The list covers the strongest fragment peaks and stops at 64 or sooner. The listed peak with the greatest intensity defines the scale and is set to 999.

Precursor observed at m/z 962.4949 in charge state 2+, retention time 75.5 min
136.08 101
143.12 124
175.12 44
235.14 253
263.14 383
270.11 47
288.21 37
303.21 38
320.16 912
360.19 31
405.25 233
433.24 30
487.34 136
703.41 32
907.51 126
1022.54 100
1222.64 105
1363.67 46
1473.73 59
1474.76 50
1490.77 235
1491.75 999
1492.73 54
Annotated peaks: 303.21 is y2 +RK; 487.34 is y4 +AL; 703.41 is y6 +TD; 907.51 is y8 +GF; 1022.54 is y9 +N(deam); 1222.64 is y11 +SL; 1491.75 is y14 +PGD; 263.14 is b2 +VY; 320.16 is b3 +G; 433.24 is b4 +I; 1473.73 is y14-18; 235.14 is a2; 405.25 is a4; 270.11 is internal PGD; 136.08 is imm Y
Ranking:
* VYGIPGDSLN(deam)GFTDALRK 0.65
* VYGLPGDSLN(deam)GFTDALRK 0.30
Leucine and isoleucine cannot be told apart here.

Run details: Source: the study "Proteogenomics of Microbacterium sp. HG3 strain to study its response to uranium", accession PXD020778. Source organism: Microbacterium sp. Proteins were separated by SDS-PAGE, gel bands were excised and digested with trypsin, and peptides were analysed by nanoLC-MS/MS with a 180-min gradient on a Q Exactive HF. Recorded for this sample: strain: HG3. Peptides were produced with trypsin as the protease. The measurements were made on Q Exactive HF.